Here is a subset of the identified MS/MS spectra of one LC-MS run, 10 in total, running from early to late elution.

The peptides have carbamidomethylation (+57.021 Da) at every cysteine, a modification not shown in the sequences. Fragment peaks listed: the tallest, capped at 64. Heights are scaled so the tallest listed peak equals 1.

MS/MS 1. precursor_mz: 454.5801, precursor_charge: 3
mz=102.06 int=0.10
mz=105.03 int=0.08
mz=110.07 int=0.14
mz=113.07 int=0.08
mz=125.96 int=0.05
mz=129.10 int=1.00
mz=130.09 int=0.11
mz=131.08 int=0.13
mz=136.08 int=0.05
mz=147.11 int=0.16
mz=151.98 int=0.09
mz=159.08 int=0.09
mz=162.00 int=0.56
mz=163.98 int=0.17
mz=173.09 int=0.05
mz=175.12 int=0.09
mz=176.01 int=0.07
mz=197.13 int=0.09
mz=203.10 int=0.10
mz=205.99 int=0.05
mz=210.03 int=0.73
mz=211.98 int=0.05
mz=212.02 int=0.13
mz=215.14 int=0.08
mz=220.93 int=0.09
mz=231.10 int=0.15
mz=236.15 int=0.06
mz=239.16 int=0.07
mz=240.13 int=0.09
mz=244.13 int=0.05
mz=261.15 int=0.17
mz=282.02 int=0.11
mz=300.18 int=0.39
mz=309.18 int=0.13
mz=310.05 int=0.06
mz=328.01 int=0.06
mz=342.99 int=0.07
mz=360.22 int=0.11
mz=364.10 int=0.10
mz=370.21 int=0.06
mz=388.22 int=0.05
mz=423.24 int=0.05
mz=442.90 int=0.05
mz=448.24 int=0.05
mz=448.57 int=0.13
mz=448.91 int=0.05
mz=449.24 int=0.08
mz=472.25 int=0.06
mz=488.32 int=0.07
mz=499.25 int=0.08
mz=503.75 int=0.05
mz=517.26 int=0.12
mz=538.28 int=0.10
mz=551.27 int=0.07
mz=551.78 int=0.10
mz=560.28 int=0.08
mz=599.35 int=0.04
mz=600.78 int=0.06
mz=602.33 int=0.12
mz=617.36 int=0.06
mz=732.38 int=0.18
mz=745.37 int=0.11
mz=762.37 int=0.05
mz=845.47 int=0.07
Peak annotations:
y1 +K 147.11
y2 +N 261.15
y2++ 131.08
y3 +V 360.22
y4 +K 488.32
y5 +E 617.36
y5++ 309.18
y6 +D 732.38
y7 +I 845.47
y7++ 423.24
y9++ +TE 538.28
y10++ +K 602.33
b2 +GT 159.08
b4 +KT 388.22
b5 +E 517.26
b7 +ID 745.37
y1-H2O 129.10
y1-NH3 130.09
y2-NH3 244.13
y4-NH3++ 236.15
y5-H2O 599.35
y5-H2O++ 300.18
b4-H2O 370.21
b5-H2O 499.25
imm(E) 102.06
Proposed sequence: GTKTEIDEKVNK (0.99)
Formula: C57H100N16O22 | Precursor error: -1.0 ppm

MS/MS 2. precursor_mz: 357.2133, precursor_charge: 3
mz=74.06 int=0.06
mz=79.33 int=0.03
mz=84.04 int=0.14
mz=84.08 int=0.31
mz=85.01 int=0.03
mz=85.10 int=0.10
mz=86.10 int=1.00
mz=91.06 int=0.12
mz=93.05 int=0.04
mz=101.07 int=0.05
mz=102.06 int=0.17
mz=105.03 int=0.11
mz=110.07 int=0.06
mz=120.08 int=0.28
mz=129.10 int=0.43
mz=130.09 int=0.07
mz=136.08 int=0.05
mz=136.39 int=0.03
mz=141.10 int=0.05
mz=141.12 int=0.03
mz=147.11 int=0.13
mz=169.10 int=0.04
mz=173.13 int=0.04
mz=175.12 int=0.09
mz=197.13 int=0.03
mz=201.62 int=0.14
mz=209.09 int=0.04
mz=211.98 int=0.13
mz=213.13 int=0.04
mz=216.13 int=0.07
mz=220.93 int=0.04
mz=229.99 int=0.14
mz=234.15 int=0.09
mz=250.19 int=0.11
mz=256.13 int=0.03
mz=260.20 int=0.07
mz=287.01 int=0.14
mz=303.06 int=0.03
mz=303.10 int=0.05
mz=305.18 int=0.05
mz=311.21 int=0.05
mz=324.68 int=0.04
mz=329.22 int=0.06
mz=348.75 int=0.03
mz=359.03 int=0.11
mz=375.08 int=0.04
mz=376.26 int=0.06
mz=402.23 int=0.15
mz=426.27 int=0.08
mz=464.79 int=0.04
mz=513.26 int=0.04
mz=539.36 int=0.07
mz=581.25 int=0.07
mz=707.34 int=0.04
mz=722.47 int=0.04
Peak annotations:
y1 +K 147.11
y1++ 74.06
y2 +S 234.15
y3 +A 305.18
y4 +P 402.23
y4++ 201.62
b2 +SK 216.13
b3 +L 329.22
b4 +P 426.27
b5 +L 539.36
y1-H2O 129.10
y1-NH3 130.09
y5-H2O 513.26
b3-H2O 311.21
internal PAS 256.13
imm(E-H2O) 84.04
imm(K-NH3) 84.08
imm(L/I) 86.10
imm(E) 102.06
Proposed sequence: SKLPLEPASK (0.99)
Formula: C48H84N12O15 | Precursor error: +0.1 ppm

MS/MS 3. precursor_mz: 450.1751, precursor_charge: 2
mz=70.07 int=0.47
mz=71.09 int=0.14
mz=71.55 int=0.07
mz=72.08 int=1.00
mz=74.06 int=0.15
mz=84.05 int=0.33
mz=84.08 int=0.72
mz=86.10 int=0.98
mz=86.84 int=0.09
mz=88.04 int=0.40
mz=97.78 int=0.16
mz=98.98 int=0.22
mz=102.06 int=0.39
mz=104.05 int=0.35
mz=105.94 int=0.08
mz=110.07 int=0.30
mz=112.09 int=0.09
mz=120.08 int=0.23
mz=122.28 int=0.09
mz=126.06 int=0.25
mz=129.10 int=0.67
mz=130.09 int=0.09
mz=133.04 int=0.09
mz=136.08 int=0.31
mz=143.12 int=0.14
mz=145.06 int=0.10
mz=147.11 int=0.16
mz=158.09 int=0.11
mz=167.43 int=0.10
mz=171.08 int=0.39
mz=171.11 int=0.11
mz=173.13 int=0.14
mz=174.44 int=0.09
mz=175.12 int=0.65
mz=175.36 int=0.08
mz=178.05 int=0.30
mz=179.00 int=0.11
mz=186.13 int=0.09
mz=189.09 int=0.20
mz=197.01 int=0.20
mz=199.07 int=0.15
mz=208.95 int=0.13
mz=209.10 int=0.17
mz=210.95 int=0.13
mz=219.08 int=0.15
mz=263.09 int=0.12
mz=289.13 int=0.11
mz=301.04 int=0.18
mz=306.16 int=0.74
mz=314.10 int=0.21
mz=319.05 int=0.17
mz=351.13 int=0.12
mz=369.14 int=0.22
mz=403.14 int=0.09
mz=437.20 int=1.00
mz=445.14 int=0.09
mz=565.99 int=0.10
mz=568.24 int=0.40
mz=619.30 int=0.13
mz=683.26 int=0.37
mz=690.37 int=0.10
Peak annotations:
y1 +R 175.12
y2 +M 306.16
y3 +M 437.20
y4 +M 568.24
y5 +D 683.26
y1-NH3 158.09
y2-NH3 289.13
b2-H2O 199.07
b3-H2O 314.10
b4-H2O 445.14
a1 102.06
a2 189.09
imm(E-H2O) 84.05
imm(D) 88.04
imm(M) 104.05
imm(R-NH3) 112.09
Proposed sequence: ESDMMMR (0.99)
Formula: C33H58N10O13S3 | Precursor error: +1.1 ppm

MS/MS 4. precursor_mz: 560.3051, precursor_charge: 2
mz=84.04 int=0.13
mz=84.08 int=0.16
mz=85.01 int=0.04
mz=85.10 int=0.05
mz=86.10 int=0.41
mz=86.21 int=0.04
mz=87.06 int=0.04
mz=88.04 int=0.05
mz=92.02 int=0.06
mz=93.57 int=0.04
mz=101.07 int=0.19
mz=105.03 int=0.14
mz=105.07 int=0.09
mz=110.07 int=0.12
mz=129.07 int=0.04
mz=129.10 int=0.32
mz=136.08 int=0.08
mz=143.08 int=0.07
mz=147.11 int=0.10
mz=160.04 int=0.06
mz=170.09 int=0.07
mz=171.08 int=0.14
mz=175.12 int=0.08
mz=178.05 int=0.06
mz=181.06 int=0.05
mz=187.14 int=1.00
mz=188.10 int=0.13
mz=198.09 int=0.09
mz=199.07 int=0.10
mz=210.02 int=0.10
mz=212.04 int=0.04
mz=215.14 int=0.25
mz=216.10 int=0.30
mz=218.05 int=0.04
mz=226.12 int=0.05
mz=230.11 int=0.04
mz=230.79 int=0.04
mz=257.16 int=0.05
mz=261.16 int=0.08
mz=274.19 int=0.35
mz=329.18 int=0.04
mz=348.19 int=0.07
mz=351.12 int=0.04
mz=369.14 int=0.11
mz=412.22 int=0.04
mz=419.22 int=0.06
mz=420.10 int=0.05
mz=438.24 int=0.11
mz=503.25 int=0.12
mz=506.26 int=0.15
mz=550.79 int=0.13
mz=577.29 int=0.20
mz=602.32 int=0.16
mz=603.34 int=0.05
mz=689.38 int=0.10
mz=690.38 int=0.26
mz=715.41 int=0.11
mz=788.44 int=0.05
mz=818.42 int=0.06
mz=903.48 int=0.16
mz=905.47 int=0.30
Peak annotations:
y1 +K 147.11
y2 +N 261.16
y3 +S 348.19
y4 +A 419.22
y5 +S 506.26
y6 +A 577.29
y7 +L 690.38
y9 +SQ 905.47
b2 +TL 215.14
y1-H2O 129.10
b4-H2O 412.22
a2 187.14
internal ASA 230.11
internal LSQ 329.18
imm(Q-NH3) 84.04
imm(K-NH3) 84.08
imm(L/I) 86.10
imm(N) 87.06
imm(Q) 101.07
Proposed sequence: TLSQLASASNK (0.99)
Formula: C46H82N14O18 | Precursor error: +2.2 ppm

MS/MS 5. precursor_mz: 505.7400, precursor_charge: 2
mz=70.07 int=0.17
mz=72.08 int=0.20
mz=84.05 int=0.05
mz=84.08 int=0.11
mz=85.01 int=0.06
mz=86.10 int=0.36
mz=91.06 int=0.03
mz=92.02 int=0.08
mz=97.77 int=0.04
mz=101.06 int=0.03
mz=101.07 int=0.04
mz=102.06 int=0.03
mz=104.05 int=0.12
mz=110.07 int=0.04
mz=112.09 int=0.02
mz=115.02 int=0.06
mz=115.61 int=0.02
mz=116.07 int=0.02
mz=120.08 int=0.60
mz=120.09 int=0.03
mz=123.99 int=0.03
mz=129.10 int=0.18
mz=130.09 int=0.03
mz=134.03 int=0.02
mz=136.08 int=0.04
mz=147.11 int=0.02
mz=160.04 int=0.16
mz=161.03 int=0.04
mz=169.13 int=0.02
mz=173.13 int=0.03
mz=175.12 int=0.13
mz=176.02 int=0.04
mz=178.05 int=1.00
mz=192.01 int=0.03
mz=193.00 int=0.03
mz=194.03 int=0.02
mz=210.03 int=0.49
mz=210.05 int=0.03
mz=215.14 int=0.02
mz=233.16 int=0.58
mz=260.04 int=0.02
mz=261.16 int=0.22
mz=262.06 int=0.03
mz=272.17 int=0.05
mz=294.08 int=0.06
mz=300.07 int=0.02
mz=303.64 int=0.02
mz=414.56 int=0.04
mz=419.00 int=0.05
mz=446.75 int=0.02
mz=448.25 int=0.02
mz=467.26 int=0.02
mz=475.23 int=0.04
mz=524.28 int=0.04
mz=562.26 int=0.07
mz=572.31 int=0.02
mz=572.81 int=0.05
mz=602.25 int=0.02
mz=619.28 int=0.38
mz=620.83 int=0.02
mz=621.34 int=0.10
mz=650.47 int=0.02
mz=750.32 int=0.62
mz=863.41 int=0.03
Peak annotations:
y1 +R 175.12
y4 +GNE 475.23
y5 +S 562.26
y6 +G 619.28
y7 +M 750.32
y8 +L 863.41
b2 +FL 261.16
y6-NH3 602.25
a2 233.16
imm(E-H2O) 84.05
imm(L/I) 86.10
imm(E) 102.06
imm(M) 104.05
imm(R-NH3) 112.09
imm(F) 120.08
Proposed sequence: FLMGSGNER (0.99)
Formula: C42H67N13O14S | Precursor error: +0.3 ppm

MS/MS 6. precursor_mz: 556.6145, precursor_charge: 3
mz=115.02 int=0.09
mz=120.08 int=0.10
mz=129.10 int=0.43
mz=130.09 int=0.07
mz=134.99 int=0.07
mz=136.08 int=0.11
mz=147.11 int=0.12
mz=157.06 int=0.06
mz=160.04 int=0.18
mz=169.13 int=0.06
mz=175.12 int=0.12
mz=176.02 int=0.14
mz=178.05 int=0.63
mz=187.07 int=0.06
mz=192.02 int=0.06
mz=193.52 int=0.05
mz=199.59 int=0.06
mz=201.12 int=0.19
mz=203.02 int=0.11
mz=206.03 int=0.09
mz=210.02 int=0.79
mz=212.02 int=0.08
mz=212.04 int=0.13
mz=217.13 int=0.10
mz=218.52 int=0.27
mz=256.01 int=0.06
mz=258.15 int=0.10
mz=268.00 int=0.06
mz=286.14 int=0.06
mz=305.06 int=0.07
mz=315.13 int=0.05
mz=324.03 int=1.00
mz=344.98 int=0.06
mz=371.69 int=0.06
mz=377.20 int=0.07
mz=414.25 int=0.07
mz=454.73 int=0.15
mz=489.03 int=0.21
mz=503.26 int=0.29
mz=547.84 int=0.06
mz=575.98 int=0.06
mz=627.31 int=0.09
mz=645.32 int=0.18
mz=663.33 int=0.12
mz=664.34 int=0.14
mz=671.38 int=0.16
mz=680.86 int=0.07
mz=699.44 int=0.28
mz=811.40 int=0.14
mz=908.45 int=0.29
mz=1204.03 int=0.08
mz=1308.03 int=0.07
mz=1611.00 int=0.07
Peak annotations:
y1 +K 147.11
y3 +TE 377.20
y6 +GMV 664.34
y7 +F 811.40
y8 +P 908.45
y8++ 454.73
y9++ +P 503.26
b7 663.33
y1-H2O 129.10
y1-NH3 130.09
y2-H2O 258.15
b7-H2O 645.32
b8-H2O++ 371.69
internal TSP 286.14
imm(F) 120.08
Proposed sequence: TSKGTTSPPFGMVTEK (0.90)
Formula: C72H118N18O25S | Precursor error: -1.2 ppm

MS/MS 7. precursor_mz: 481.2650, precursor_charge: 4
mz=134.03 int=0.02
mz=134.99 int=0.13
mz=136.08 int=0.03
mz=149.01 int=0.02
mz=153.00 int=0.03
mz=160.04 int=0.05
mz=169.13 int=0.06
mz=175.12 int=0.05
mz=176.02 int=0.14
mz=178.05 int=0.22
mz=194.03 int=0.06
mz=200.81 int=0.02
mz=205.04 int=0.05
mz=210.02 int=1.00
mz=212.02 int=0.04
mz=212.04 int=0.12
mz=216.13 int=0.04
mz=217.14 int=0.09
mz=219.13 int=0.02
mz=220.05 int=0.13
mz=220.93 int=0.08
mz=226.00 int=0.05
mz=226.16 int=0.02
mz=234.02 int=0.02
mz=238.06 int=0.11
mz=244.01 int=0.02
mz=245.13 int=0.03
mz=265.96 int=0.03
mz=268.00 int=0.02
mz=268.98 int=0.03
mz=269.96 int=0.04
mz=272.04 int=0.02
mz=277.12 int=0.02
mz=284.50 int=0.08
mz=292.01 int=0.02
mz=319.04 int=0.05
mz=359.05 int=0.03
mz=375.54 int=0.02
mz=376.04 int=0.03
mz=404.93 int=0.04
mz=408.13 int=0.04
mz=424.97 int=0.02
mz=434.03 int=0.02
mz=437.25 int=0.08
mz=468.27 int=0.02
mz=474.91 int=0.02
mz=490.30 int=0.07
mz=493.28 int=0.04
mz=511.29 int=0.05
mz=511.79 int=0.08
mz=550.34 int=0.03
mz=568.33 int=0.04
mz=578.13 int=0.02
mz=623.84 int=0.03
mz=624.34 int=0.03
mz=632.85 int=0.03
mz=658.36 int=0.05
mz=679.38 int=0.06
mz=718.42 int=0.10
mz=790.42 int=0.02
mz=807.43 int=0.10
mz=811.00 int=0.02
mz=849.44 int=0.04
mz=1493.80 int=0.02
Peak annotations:
y1 +R 175.12
y3 +YV 437.25
y3++ 219.13
y4 +L 550.34
y5 +E 679.38
y6 +Q 807.43
y7++ +K 468.27
y8++ +S 511.79
y9++ +L 568.33
y10++ +E 632.85
b2 +KP 226.16
b5 +SPT 511.29
b6 +F 658.36
y6-NH3 790.42
y10-H2O++ 623.84
y10-NH3++ 624.34
b5-H2O 493.28
imm(Y) 136.08
Proposed sequence: KPSPTFELSKQELYVR (0.99)
Formula: C88H140N22O26 | Precursor error: -0.0 ppm

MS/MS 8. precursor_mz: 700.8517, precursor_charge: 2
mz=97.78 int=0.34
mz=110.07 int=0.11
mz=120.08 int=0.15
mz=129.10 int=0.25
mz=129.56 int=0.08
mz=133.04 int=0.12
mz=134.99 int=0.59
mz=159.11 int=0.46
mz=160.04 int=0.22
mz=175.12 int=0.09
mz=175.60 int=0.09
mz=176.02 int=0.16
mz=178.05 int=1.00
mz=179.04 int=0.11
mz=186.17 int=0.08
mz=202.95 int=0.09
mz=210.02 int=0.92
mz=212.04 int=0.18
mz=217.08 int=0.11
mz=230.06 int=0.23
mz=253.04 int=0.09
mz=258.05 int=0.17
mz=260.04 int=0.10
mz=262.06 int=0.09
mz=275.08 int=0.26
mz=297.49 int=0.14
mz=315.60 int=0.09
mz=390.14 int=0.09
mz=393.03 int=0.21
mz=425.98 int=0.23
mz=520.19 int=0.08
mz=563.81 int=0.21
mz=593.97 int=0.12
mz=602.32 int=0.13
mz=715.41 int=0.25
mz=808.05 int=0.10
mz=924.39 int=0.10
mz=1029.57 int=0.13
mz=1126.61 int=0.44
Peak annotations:
y1 +R 175.12
y5 602.32
y6 +L 715.41
y9 +NSL 1029.57
y10 +P 1126.61
y10++ 563.81
b2 +CN 275.08
b2-NH3 258.05
a1 133.04
Proposed sequence: CNPNSLLNEIAR (0.90)
Formula: C57H97N19O20S | Precursor error: +0.7 ppm

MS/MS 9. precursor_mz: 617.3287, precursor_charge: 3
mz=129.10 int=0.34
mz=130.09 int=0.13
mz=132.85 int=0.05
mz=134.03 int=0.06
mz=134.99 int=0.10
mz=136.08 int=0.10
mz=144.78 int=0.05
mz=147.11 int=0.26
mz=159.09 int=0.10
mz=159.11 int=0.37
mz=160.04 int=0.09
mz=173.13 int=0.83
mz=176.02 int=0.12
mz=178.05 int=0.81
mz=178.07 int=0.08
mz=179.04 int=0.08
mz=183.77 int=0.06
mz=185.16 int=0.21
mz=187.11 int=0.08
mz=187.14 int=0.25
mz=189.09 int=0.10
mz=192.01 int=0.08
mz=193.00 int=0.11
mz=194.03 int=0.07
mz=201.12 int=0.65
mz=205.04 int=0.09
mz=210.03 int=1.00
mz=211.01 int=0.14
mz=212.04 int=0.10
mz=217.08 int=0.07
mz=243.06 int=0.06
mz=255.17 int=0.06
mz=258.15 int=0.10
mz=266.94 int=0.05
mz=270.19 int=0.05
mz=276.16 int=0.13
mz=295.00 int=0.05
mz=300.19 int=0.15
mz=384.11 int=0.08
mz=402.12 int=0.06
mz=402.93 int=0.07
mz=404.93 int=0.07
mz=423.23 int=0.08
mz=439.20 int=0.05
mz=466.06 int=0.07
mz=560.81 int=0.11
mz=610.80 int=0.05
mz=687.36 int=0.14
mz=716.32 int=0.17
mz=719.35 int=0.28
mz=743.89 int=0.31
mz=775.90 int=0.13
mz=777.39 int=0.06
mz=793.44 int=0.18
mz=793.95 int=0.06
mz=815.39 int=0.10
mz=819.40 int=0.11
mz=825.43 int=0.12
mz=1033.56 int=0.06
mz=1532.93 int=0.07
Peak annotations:
y1 +K 147.11
y2 +E 276.16
y3 +F 423.23
y9++ 560.81
y12++ +SDD 719.35
y13++ +I 775.90
y14++ +V 825.43
b2 +SL 201.12
b3 +V 300.19
y1-H2O 129.10
y1-NH3 130.09
y2-H2O 258.15
y12-CH4SO++ 687.36
y13-CH4SO++ 743.89
y14-CH4SO++ 793.44
a2 173.13
Proposed sequence: SLVISDDARPM(ox)ILFEK (0.90)
Formula: C82H136N20O26S | Precursor error: -0.7 ppm

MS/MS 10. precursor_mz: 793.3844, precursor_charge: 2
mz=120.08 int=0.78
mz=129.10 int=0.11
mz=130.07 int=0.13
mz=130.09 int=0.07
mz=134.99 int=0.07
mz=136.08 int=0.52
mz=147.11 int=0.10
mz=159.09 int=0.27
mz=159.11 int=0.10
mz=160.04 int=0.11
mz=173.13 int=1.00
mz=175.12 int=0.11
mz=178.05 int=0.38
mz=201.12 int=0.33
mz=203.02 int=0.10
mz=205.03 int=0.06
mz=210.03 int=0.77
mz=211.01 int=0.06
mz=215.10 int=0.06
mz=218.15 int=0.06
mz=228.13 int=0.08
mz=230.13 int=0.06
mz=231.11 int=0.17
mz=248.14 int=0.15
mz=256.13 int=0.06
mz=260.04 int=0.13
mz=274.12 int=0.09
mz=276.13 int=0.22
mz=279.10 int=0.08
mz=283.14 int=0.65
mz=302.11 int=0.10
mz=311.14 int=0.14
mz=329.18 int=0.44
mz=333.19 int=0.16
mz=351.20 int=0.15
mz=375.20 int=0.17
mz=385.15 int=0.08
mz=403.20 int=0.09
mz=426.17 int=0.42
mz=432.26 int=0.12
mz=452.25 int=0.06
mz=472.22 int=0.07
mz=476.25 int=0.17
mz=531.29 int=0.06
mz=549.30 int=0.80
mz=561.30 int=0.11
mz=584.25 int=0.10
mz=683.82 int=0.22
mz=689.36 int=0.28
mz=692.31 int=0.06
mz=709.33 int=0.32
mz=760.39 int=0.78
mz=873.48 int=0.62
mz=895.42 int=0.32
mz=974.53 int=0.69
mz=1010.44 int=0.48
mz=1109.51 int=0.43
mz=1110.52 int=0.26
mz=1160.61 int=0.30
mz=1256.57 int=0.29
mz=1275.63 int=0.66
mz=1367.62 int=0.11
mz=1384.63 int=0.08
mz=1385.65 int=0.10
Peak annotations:
y1 +R 175.12
y3 +AS 333.19
y4 +V 432.26
y5 +E 561.30
y6 +Q 689.36
y7 +A 760.39
y8 +L 873.48
y9 +T 974.53
y10 +W 1160.61
y11 +D 1275.63
b2 +FY 311.14
b3 +D 426.17
a2 283.14
internal DW-CO 274.12
internal YD 279.10
internal DW 302.11
imm(F) 120.08
imm(Y) 136.08
imm(W) 159.09
Proposed sequence: FYDWTLAQEVASR (0.99)
Formula: C73H104N18O22 | Precursor error: -1.9 ppm
Further peaks fit a co-eluting peptide: TVQFVDWCPTGFK, 2+, precursor 792.88. Ions: y1 147.11, b2 201.12, b3 329.18, y3 351.20, y4 452.25, b4 476.25, y5 549.30, y6 709.33, y7 895.42, y8 1010.44, y9 1109.51, y10 1256.57, y11 1384.63

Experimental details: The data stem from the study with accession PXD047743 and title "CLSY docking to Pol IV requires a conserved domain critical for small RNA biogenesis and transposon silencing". Sampled organism(s): Arabidopsis thaliana. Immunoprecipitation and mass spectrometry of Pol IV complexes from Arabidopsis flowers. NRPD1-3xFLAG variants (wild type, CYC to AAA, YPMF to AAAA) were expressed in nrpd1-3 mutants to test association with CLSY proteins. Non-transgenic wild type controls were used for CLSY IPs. Flower tissue immunoprecipitation, methanol/ammonium acetate precipitation, reduction, alkylation, trypsin digestion; Easy-nanoLC-1000 coupled to Q-Exactive Plus, data-dependent acquisition, 160 min gradient. Sample conditions: material: flowers, immunoprecipitated. Digestion of the proteins employed trypsin.